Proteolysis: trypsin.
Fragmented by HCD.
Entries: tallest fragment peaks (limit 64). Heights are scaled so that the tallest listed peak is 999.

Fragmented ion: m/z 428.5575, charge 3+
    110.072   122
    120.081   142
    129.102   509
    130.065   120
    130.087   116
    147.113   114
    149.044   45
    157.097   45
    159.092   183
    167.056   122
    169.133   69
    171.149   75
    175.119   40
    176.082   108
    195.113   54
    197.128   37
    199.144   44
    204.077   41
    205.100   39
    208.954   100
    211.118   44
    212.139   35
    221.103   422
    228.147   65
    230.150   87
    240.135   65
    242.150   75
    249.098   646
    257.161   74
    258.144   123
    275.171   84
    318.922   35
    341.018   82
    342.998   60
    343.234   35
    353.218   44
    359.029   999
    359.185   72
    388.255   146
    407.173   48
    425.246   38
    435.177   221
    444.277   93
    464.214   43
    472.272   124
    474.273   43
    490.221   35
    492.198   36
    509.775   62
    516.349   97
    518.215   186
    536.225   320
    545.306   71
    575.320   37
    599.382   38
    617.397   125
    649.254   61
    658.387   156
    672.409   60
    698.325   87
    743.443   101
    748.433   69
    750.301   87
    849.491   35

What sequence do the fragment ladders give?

The 3+ precursor at m/z 428.5575 corresponds to a neutral mass of 1282.651 Da.

Reading the y ions from the C-terminus, with water plus a proton (19.018) as the start:
y1 147.113: +128.095 = K
y2 275.171: +128.058 = Q
y3 388.255: +113.084 = L/I
y4 516.349: +128.094 = K
y5 617.397: +101.048 = T
y6 748.433: +131.036 = M
y7 849.491: +101.058 = T
How far from the last y ion to MH+? 434.17 = unidentified residues

b ions: N-terminus first, starting mass one proton (1.007):
b2 249.098: +248.091 = possibly M(+15.99) + T
b3 435.177: +186.079 = W
b4 536.225: +101.048 = T

Sequence with mass gaps: {248.091}WTMTKLQK. L stands for leucine or isoleucine, which have the same mass.

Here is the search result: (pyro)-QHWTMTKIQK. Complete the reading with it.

(pyro)-QH weighs 248.091, for the gap of 248.091.
The whole peptide comes to 1282.649 Da, against 1282.651 measured.

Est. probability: 0.99
Identified fragments: 147.113 (y1), 275.171 (y2), 388.255 (y3), 516.349 (y4), 617.397 (y5), 748.433 (y6), 849.491 (y7), 425.246 (y7++), 249.098 (b2), 435.177 (b3), 536.225 (b4), 129.102 (y1-H2O), 130.087 (y1-NH3), 257.161 (y2-H2O), 258.144 (y2-NH3), 599.382 (y5-H2O), 509.775 (y8-NH3++), 518.215 (b4-H2O), 649.254 (b5-H2O), 750.301 (b6-H2O), 221.103 (a2), 212.139 (int TK-H2O), 230.150 (int TK), 242.150 (int IQ), 343.234 (int TKI), 474.273 (int MTKI), 110.072 (imm(H)), 159.092 (imm(W))